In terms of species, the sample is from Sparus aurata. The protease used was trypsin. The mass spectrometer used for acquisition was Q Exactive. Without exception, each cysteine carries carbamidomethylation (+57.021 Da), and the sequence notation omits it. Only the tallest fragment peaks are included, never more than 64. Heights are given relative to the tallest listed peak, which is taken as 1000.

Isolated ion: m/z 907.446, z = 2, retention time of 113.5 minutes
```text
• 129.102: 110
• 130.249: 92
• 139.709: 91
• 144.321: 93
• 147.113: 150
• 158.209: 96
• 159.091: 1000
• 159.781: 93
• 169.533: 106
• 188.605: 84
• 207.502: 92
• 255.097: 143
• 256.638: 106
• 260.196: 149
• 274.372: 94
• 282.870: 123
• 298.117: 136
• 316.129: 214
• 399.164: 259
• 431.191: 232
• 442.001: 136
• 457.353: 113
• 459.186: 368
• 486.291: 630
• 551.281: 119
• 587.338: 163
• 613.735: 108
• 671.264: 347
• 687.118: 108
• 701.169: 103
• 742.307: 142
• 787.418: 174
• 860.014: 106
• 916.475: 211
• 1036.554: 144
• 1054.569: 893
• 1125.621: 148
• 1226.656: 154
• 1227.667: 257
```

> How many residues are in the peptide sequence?
It contains 16 residues.

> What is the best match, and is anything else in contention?
1. (ac)-TEWETAPAVAETPEIK: high

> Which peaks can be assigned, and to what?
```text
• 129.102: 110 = y1-H2O
• 130.249: 92 = unknown
• 139.709: 91 = unknown
• 144.321: 93 = unknown
• 147.113: 150 = y1
• 158.209: 96 = unknown
• 159.091: 1000 = imm W
• 159.781: 93 = unknown
• 169.533: 106 = unknown
• 188.605: 84 = unknown
• 207.502: 92 = unknown
• 255.097: 143 = b2-H2O
• 256.638: 106 = unknown
• 260.196: 149 = y2
• 274.372: 94 = unknown
• 282.870: 123 = unknown
• 298.117: 136 = internal-EW-H2O
• 316.129: 214 = internal-EW
• 399.164: 259 = unknown
• 431.191: 232 = a3
• 442.001: 136 = unknown
• 457.353: 113 = unknown
• 459.186: 368 = b3
• 486.291: 630 = y4
• 551.281: 119 = unknown
• 587.338: 163 = y5
• 613.735: 108 = unknown
• 671.264: 347 = b5-H2O
• 687.118: 108 = unknown
• 701.169: 103 = unknown
• 742.307: 142 = b6-H2O
• 787.418: 174 = y7
• 860.014: 106 = unknown
• 916.475: 211 = unknown
• 1036.554: 144 = y10-H2O
• 1054.569: 893 = y10
• 1125.621: 148 = y11
• 1226.656: 154 = y12
• 1227.667: 257 = unknown
```